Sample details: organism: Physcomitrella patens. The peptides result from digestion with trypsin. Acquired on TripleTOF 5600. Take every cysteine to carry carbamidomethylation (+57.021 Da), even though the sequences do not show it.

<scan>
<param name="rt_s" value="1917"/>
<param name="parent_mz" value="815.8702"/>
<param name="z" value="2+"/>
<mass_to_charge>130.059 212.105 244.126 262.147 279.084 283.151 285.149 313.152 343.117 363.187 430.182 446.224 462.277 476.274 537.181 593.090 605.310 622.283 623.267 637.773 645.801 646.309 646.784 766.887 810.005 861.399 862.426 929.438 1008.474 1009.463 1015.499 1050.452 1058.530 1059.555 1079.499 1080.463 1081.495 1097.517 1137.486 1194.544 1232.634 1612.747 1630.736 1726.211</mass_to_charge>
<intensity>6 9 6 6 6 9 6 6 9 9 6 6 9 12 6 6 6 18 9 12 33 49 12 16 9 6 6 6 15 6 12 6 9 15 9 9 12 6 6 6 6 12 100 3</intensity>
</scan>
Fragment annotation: y2-H2O (244.126) | y3 (363.187) | y4 (476.274) | y5 (605.310) | b6 (623.267) | y12-NH3(2+) (637.773) | y9 (1008.474) | y10-CH4SO (1015.499) | y10 (1079.499) | y11 (1194.544) | parent (1630.736)
Peptide candidates:
- [-17.0265]-QDLPDAM[+15.9949]NAAEITDK: 0.90
Modified residues: cyclisation to pyroglutamate on the N-terminus and oxidation on M7; Elemental formula: C67H107N17O28S; Monoisotopic mass: 1629.7192 Da; Mass error: +4.1 ppm; Intensity explained: 37%; Bond coverage: 6 of 14; Measured neutral mass: 1629.726 Da